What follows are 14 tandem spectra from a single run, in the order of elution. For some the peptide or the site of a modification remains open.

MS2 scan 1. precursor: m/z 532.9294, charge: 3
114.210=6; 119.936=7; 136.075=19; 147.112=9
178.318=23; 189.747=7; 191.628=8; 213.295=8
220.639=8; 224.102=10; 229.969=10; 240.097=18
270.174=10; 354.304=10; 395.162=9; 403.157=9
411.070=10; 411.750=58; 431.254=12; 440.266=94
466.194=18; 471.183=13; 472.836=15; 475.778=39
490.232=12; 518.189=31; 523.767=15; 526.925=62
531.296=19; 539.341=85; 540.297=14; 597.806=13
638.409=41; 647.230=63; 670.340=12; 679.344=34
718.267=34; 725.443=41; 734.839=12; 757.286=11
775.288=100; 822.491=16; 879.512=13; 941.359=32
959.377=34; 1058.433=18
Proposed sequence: QE[Dehydrated]YDEAGPSVVHRK [70%]; alternatively QEYD[Dehydrated]EAGPSVVHRK [5%]; alternatively QEYDE[Dehydrated]AGPSVVHRK [5%]; alternatively other [20%]
Peak annotations (best match): y1 at 147.112; y3 at 440.266; y3 2+ at 220.639; y4 at 539.341; y4 2+ at 270.174; y5 at 638.409; y6 at 725.443; y7 at 822.491; y7 2+ at 411.750; y8 at 879.512; y9 2+ at 475.778; y10 2+ at 540.297; y11 2+ at 597.806; y12 2+ at 679.344; b2 at 240.097; b3 at 403.157; b4 at 518.189; b5 at 647.230; b6 at 718.267; b7 at 775.288; b9 at 959.377; b10 at 1058.433; y8-H2O 2+ at 431.254; y10-H2O 2+ at 531.296; y12-H2O 2+ at 670.340; b7-H2O at 757.286; b9-H2O at 941.359; p-H2O 3+ at 526.925; Y immonium at 136.075

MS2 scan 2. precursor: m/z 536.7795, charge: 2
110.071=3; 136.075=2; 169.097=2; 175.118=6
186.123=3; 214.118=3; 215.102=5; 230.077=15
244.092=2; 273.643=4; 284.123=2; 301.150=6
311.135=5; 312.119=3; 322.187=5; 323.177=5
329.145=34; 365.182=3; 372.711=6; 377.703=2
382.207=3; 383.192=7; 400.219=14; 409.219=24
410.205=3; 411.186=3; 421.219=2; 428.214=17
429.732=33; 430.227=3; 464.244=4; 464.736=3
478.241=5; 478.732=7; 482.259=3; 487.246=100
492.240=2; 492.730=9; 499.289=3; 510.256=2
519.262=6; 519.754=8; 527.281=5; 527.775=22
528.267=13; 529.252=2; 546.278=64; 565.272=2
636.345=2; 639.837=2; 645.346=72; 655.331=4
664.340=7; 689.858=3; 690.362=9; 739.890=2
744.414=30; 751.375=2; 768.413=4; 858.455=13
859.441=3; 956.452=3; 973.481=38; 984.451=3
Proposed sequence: VN[Deamidated]NVVHSFR [99%]
PTMs: deamidation on N2
Error: -1.6 ppm
Residues whose order the peaks leave open: none
Peak annotations: y1 at 175.118; y2 at 322.187; y3 at 409.219; y4 at 546.278; y4 2+ at 273.643; y5 at 645.346; y5 2+ at 323.177; y6 at 744.414; y6 2+ at 372.711; y7 at 858.455; y7 2+ at 429.732; y8 at 973.481; y8 2+ at 487.246; b2 at 215.102; b3 at 329.145; b4 at 428.214; b5 at 527.281; b6 at 664.340; b7 at 751.375; y4-NH3 at 529.252; y7-NH3 2+ at 421.219; y8-NH3 at 956.452; y8-H2O 2+ at 478.241; y8-NH3 2+ at 478.732; b3-H2O at 311.135; b3-NH3 at 312.119; b4-H2O at 410.205; b4-NH3 at 411.186; b5-NH3 at 510.256; a3 at 301.150; a4 at 400.219; a5 at 499.289; a6 at 636.345; p-H2O 2+ at 527.775; p-NH3 2+ at 528.267; NV-CO internal at 186.123; NV internal at 214.118; N[Deamidated]N internal at 230.077; H immonium at 110.071

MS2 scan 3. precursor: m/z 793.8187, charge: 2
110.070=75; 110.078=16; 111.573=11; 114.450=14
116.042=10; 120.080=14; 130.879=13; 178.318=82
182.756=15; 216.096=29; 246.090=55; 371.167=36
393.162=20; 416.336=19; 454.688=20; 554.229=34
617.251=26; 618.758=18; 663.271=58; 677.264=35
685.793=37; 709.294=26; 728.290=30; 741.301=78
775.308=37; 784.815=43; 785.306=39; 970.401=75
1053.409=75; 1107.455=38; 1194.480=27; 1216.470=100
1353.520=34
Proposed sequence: MNFSHGSYEYHQS [99%]
PTMs: none
Error: -1.7 ppm
Residues whose order the peaks leave open: G6-Y8
Peak annotations: y3 at 371.167; y5 at 663.271; y8 at 970.401; y9 at 1107.455; y9 2+ at 554.229; y10 at 1194.480; y12 2+ at 728.290; b2 at 246.090; b3 at 393.162; b5 at 617.251; b9 at 1053.409; b10 at 1216.470; b11 at 1353.520; b11 2+ at 677.264; b12 2+ at 741.301; y2-H2O at 216.096; p-H2O 2+ at 784.815; p-NH3 2+ at 785.306; H immonium at 110.070; F immonium at 120.080

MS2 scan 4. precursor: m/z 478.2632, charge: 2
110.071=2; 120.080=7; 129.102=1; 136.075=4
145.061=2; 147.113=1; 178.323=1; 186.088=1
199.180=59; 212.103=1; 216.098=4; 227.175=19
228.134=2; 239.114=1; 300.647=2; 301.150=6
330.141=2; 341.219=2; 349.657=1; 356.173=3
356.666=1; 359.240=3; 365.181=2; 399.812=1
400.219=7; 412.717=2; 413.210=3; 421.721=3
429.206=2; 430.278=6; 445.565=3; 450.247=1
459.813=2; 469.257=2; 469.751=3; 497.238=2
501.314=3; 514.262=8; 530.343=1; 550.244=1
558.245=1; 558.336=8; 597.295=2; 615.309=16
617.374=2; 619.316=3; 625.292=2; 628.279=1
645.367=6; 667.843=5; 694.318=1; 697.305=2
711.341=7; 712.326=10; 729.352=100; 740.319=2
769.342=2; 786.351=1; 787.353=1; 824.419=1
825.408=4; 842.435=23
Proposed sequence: LLNTNVD[Dehydrated]GK [90%]
PTMs: dehydration on D7
Error: -1.7 ppm
Residues whose order the peaks leave open: D7-G8
Peak annotations: y1 at 147.113; y3 at 301.150; y4 at 400.219; y5 at 514.262; y6 at 615.309; y7 at 729.352; y7 2+ at 365.181; y8 at 842.435; y8 2+ at 421.721; b2 at 227.175; b3 at 341.219; y1-H2O at 129.102; y5-NH3 at 497.238; y6-H2O at 597.295; y7-H2O at 711.341; y7-NH3 at 712.326; y7-H2O 2+ at 356.173; y7-NH3 2+ at 356.666; y8-H2O at 824.419; y8-NH3 at 825.408; y8-H2O 2+ at 412.717; y8-NH3 2+ at 413.210; a2 at 199.180; p-H2O 2+ at 469.257; p-NH3 2+ at 469.751; NT internal at 216.098; LN internal at 228.134; NTN internal at 330.141; NTNV internal at 429.206

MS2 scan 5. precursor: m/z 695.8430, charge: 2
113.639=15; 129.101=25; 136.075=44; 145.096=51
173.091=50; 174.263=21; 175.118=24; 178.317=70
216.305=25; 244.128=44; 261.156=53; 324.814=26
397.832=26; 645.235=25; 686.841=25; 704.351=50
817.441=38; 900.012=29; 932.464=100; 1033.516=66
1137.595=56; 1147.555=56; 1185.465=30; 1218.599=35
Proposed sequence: TAANTDLANSDGLK [90%]
PTMs: none
Error: -1.5 ppm
Residues whose order the peaks leave open: T1-A2, A8-K14
Peak annotations: y7 at 704.351; y8 at 817.441; y9 at 932.464; y10 at 1033.516; y11 at 1147.555; y12 at 1218.599; b2 at 173.091; b3 at 244.128; y1-H2O at 129.101; a2 at 145.096; p-H2O 2+ at 686.841

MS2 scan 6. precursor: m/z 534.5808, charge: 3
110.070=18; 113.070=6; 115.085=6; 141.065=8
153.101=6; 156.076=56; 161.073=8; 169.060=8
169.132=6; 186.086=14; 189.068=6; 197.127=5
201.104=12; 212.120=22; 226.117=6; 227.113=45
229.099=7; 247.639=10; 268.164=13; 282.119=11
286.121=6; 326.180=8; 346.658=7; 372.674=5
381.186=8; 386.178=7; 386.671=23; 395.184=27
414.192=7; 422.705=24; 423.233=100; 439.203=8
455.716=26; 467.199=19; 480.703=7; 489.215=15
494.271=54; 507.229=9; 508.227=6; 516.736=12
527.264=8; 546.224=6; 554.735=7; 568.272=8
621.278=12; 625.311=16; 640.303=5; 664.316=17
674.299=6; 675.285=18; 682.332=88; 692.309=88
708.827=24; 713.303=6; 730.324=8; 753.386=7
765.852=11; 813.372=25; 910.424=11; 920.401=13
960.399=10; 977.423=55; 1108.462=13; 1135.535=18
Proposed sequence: ANSGHPGAPMGMAPVAH [99%]
PTMs: none
Error: -2.1 ppm
Residues whose order the peaks leave open: S3-H5, P6-G7
Peak annotations: y1 at 156.076; y2 at 227.113; y3 at 326.180; y4 at 423.233; y4 2+ at 212.120; y5 at 494.271; y5 2+ at 247.639; y6 at 625.311; y7 at 682.332; y8 at 813.372; y9 at 910.424; y9 2+ at 455.716; y12 at 1135.535; y12 2+ at 568.272; y15 2+ at 708.827; y16 2+ at 765.852; b2 at 186.086; b5 at 467.199; b7 at 621.278; b8 at 692.309; b8 2+ at 346.658; b9 2+ at 395.184; b10 at 920.401; b11 at 977.423; b11 2+ at 489.215; b12 at 1108.462; b12 2+ at 554.735; b2-NH3 at 169.060; b8-H2O at 674.299; b8-NH3 at 675.285; b9-H2O 2+ at 386.178; b9-NH3 2+ at 386.671; b11-NH3 at 960.399; b11-NH3 2+ at 480.703; b12-NH3 2+ at 546.224; a5 at 439.203; a8 at 664.316; MG-CO internal at 161.073; PV-CO internal at 169.132; MG internal at 189.068; PV internal at 197.127; PM-CO internal at 201.104; PGA internal at 226.117; PM internal at 229.099; APV internal at 268.164; SGH internal at 282.119; PMG internal at 286.121; H immonium at 110.070

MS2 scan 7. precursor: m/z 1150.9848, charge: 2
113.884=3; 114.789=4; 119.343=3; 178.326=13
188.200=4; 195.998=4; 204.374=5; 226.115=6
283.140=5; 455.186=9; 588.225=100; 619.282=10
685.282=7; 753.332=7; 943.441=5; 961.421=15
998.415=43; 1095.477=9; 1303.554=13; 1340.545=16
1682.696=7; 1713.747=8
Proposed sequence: AYGAAGGAPGGMPNMPGGAGAPGAGGDD [60%]; alternatively other [40%]
Peak annotations: y7 at 588.225; y13 at 998.415; y16 at 1340.545; y20 at 1682.696; b8 at 619.282; b12 at 961.421; b15 at 1303.554; b21 at 1713.747; GGAP internal at 283.140; PGAGGD internal at 455.186

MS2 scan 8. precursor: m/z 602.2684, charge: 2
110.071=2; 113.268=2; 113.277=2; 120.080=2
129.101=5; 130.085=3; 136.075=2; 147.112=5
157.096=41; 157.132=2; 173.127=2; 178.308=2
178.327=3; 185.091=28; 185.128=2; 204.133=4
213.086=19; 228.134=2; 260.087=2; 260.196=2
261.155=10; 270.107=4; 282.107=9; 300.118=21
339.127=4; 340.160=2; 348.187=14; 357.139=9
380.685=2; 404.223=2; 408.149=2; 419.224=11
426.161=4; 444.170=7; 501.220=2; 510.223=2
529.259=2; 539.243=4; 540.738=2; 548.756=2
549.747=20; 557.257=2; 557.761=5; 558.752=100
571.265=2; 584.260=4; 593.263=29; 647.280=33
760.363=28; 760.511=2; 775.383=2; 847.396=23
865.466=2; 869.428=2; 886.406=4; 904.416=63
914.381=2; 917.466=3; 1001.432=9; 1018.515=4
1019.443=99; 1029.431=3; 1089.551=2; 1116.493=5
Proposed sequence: SPDGSLC[Nethylmaleimide]ASGGK [99%]
PTMs: N-ethylmaleimide on C7
Error: -1.2 ppm
Residues whose order the peaks leave open: none
Peak annotations: y1 at 147.112; y2 at 204.133; y3 at 261.155; y4 at 348.187; y5 at 419.224; y6 at 647.280; y7 at 760.363; y7 2+ at 380.685; y8 at 847.396; y9 at 904.416; y10 at 1019.443; y10 2+ at 510.223; y11 at 1116.493; y11 2+ at 558.752; b2 at 185.091; b3 at 300.118; b4 at 357.139; b5 at 444.170; b6 at 557.257; y1-H2O at 129.101; y1-NH3 at 130.085; y9-H2O at 886.406; y10-H2O at 1001.432; y10-H2O 2+ at 501.220; y11-H2O 2+ at 549.747; b3-H2O at 282.107; b4-H2O at 339.127; b5-H2O at 426.161; b6-H2O at 539.243; a2 at 157.096; a6 at 529.259; p-H2O 2+ at 593.263; PD internal at 213.086; DGS internal at 260.087; PDG internal at 270.107

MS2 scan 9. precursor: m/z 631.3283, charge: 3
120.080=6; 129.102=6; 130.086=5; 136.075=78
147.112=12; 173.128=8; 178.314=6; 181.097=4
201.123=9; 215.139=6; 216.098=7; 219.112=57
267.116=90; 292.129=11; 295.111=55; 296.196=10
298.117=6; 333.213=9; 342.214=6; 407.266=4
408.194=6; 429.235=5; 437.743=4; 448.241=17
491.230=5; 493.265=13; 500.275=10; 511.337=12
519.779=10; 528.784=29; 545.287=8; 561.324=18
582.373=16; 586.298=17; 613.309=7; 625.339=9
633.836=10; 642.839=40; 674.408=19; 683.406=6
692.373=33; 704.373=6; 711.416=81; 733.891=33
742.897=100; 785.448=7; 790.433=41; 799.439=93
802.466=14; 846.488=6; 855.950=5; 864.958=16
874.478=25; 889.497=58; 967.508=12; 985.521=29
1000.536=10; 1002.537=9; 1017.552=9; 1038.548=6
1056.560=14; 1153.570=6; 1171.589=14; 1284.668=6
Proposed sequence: YMITVIDAP[Oxidation]GHRDFIK [45%]; alternatively YMITVIDAPGH[Oxidation]RDFIK [25%]; alternatively other [30%]
Peak annotations (best match): y1 at 147.112; y3 at 407.266; y8 at 985.521; y8 2+ at 493.265; y9 at 1056.560; y9 2+ at 528.784; y10 at 1171.589; y10 2+ at 586.298; y11 at 1284.668; y11 2+ at 642.839; y12 2+ at 692.373; y13 2+ at 742.897; y14 2+ at 799.439; y15 2+ at 864.958; b2 at 295.111; b3 at 408.194; y1-H2O at 129.102; y1-NH3 at 130.086; y8-H2O at 967.508; y9-H2O at 1038.548; y9-H2O 2+ at 519.779; y10-H2O at 1153.570; y11-H2O 2+ at 633.836; y13-H2O 2+ at 733.891; y14-H2O 2+ at 790.433; y15-H2O 2+ at 855.950; b4-H2O at 491.230; a2 at 267.116; TV-CO internal at 173.128; TV internal at 201.123; IT internal at 215.139; TVID internal at 429.235; F immonium at 120.080; Y immonium at 136.075

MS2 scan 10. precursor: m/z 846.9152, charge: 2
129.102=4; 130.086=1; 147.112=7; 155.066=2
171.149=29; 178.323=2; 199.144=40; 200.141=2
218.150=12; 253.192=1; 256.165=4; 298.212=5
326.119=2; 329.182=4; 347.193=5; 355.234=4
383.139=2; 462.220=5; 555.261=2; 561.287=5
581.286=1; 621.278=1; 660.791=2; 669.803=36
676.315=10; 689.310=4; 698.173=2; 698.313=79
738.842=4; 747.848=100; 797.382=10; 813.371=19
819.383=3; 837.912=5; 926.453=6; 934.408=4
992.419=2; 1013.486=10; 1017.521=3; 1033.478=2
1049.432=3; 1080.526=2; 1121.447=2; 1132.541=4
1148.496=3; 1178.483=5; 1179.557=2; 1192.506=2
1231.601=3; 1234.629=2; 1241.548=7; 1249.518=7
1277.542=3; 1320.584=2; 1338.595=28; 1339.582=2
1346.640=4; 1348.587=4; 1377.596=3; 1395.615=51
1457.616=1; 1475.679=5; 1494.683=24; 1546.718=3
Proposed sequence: VVVGPC[Nethylmaleimide]SIHDVDEAK [99%]
PTMs: N-ethylmaleimide on C6
Error: -1.8 ppm
Residues whose order the peaks leave open: none
Peak annotations: y1 at 147.112; y2 at 218.150; y3 at 347.193; y4 at 462.220; y5 at 561.287; y6 at 676.315; y7 at 813.371; y8 at 926.453; y9 at 1013.486; y10 at 1241.548; y10 2+ at 621.278; y11 at 1338.595; y11 2+ at 669.803; y12 at 1395.615; y12 2+ at 698.313; y13 at 1494.683; y13 2+ at 747.848; y14 2+ at 797.382; b2 at 199.144; b3 at 298.212; b4 at 355.234; b9 at 1017.521; b10 at 1132.541; b11 at 1231.601; b12 at 1346.640; b13 at 1475.679; b14 at 1546.718; y1-H2O at 129.102; y1-NH3 at 130.086; y2-H2O at 200.141; y3-H2O at 329.182; y11-H2O at 1320.584; y11-H2O 2+ at 660.791; y12-H2O at 1377.596; y12-H2O 2+ at 689.310; y13-H2O 2+ at 738.842; a2 at 171.149; p-H2O 2+ at 837.912; VVG internal at 256.165; PC[Nethylmaleimide] internal at 326.119; GPC[Nethylmaleimide] internal at 383.139

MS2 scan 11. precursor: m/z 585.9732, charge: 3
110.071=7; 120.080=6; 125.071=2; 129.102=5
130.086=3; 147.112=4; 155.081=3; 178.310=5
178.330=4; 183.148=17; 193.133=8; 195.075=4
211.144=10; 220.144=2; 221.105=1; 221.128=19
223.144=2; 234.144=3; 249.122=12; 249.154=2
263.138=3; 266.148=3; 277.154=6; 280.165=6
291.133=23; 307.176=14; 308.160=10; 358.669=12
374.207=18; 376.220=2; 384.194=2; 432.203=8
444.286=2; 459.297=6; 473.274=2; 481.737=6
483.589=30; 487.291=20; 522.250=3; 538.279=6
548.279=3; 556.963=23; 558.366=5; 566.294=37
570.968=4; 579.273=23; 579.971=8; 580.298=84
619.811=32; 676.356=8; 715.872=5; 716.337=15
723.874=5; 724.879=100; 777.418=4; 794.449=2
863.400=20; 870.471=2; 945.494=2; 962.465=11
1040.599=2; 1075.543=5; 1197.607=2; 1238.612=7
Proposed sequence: N[Ammonia-loss]PLPIYLVFHGGSGSSK [75%]; alternatively other [25%]
Peak annotations: y1 at 147.112; y2 at 234.144; y6 at 522.250; y7 at 579.273; y8 at 716.337; y8 2+ at 358.669; y9 at 863.400; y9 2+ at 432.203; y10 at 962.465; y10 2+ at 481.737; y11 at 1075.543; y11 2+ at 538.279; y12 at 1238.612; y12 2+ at 619.811; y13 2+ at 676.356; y14 2+ at 724.879; y14 3+ at 483.589; b2 at 195.075; b3 at 308.160; b7 at 794.449; y1-H2O at 129.102; y1-NH3 at 130.086; y14-H2O 2+ at 715.872; b3-NH3 at 291.133; b7-NH3 at 777.418; a3 at 280.165; p-H2O 3+ at 579.971; p-NH3 3+ at 580.298; PL-CO internal at 183.148; PL internal at 211.144; IY internal at 277.154; PIY internal at 374.207; YLV internal at 376.220; LPIY internal at 487.291; H immonium at 110.071; F immonium at 120.080

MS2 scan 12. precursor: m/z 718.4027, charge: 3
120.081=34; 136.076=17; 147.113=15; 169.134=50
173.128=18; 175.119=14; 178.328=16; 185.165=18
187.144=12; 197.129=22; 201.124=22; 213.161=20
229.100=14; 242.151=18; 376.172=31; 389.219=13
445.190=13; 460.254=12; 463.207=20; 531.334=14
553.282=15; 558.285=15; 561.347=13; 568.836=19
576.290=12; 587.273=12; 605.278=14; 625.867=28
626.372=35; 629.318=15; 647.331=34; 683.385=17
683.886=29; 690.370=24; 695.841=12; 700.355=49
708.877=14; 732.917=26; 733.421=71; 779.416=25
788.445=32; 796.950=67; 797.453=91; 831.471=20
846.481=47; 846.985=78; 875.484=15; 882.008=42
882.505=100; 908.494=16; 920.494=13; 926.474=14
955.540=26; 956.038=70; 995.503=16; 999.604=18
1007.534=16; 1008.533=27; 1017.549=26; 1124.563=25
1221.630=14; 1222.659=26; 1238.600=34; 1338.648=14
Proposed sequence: AGIFAVQVDEPAIREGLPLR isolated at M+2 [90%]
PTMs: none
Residues whose order the peaks leave open: A1-I3, P11-L19
Peak annotations: y1 at 175.119; y10 2+ at 561.347; y11 2+ at 625.867; y12 2+ at 683.385; y13 2+ at 732.917; y14 2+ at 796.950; y15 2+ at 846.481; y16 2+ at 882.008; y17 2+ at 955.540; b3 at 242.151; b4 at 389.219; b5 at 460.254; y14-NH3 2+ at 788.445; b17-NH3 2+ at 875.484; F immonium at 120.081; y11 2+ isotope at 626.372; y12 2+ isotope at 683.886; y13 2+ isotope at 733.421; y14 2+ isotope at 797.453; y15 2+ isotope at 846.985; y16 2+ isotope at 882.505; y17 2+ isotope at 956.038

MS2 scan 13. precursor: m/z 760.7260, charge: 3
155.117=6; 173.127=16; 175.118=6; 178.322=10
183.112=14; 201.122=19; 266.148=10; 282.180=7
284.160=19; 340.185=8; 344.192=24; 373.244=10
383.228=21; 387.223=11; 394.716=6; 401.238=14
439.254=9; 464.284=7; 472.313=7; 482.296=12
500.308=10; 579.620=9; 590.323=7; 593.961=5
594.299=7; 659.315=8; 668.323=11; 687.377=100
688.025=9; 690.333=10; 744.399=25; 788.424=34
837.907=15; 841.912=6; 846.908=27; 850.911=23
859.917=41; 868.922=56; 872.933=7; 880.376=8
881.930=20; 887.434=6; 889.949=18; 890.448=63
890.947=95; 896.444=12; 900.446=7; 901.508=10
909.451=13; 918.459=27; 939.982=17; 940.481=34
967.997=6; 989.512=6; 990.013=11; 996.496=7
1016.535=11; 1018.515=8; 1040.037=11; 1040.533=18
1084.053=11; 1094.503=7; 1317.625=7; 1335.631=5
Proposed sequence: LSTVVPELVSGSADLTPSNLTR plus an aluminium ion in place of three protons (+23.958 Da), site not determined [90%]
Peak annotations: y1 at 175.118; y5 at 590.323; y6 at 687.377; y6 2+ at 344.192; y7 at 788.424; y7 2+ at 394.716; y8 at 901.508; y9 at 1016.535; y17 2+ at 890.947; y18 2+ at 940.481; y19 2+ at 990.013; y20 2+ at 1040.533; y21 2+ at 1084.053; b2 at 201.122; b4 at 401.238; b5 at 500.308; y17-H2O 2+ at 881.930; b2-H2O at 183.112; b3-H2O at 284.160; b4-H2O at 383.228; b5-H2O at 482.296; a2 at 173.127; a4 at 373.244; a5 at 472.313; STVV internal at 387.223

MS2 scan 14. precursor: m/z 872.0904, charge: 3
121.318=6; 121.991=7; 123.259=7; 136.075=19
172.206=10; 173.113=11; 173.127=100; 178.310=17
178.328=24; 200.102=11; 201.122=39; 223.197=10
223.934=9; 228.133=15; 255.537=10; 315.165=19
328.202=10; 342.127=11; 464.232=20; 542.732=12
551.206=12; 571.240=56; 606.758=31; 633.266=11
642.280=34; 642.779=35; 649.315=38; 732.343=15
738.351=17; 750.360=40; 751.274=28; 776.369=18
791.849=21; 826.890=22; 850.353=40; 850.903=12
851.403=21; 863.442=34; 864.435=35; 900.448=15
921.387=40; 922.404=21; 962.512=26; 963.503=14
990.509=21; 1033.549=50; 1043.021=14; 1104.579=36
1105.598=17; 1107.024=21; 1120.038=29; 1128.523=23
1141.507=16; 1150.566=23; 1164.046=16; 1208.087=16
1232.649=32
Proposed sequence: SINPDEAVAYGAAVQAAVLTGQTSEK + an aluminium ion in place of three protons (+23.958 Da) (site open) [90%]
Peak annotations: y4 at 464.232; y6 at 649.315; y7 at 750.360; y8 at 863.442; y9 at 962.512; y10 at 1033.549; y11 at 1104.579; y12 at 1232.649; y23 2+ at 1150.566; b2 at 201.122; b3 at 315.165; b5 at 551.206; b7 at 751.274; b8 at 850.353; b9 at 921.387; y7-H2O at 732.343; a2 at 173.127; QA internal at 200.102; IN internal at 228.133; Y immonium at 136.075

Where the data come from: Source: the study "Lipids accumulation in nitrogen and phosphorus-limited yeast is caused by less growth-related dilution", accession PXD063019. Organisms in this study: Yarrowia lipolytica and Rhodotorula toruloides. Proteolysis: trypsin. Which fragmentation method? HCD.